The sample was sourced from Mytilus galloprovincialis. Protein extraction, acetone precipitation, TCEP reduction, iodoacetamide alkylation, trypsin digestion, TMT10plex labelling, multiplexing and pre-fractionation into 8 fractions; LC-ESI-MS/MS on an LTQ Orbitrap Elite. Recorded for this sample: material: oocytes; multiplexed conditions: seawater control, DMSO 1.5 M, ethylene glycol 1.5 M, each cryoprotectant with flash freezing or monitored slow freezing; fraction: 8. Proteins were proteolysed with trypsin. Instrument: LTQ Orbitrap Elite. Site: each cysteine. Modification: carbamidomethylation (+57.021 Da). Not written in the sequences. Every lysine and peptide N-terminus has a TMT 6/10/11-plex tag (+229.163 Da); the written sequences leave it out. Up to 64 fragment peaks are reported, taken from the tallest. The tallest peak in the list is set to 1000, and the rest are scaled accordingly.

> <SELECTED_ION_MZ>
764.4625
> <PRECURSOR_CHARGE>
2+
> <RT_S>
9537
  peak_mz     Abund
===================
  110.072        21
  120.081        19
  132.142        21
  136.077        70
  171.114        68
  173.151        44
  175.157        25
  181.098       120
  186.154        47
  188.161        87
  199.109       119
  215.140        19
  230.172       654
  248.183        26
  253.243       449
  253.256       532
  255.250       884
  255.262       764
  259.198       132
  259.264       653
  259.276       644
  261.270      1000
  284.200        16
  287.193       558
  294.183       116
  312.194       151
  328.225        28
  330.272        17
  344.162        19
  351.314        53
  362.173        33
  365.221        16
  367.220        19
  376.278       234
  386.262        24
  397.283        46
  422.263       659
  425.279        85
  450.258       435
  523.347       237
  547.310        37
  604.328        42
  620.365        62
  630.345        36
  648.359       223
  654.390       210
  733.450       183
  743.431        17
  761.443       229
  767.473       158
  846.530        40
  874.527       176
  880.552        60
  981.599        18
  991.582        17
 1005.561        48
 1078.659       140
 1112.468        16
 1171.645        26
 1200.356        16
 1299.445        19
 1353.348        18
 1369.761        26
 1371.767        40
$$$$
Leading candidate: GYPTLLMFK
Estimated confidence: 0.99
Lower-ranked matches: none in contention
Chemical formula: C68[13C]8H120N12[15N]2O16S; Calculated mass: 1526.8937 Da; Precursor mass error: +11.0 ppm; Matched intensity: 46%; Bond coverage: 8 of 8; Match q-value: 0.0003; Measured neutral mass: 1526.910 Da; Order taken from the database: none
Ions assigned:
imm(F) 120.081
imm(Y) 136.077
whole tag 230.172
a1 259.198
b1 287.193
internal PTL-H2O 294.183
internal PTL 312.194
internal TLL 328.225
internal YPT-H2O 344.162
internal YPT 362.173
y1 376.278
a2 422.263
internal PTLL 425.279
b2 450.258
y2 523.347
b3 547.310
a4 620.365
b4-H2O 630.345
b4 648.359
y3 654.390
a5 733.450
b5-H2O 743.431
b5 761.443
y4 767.473
a6 846.530
b6 874.527
y5 880.552
y6 981.599
b7 1005.561
y7 1078.659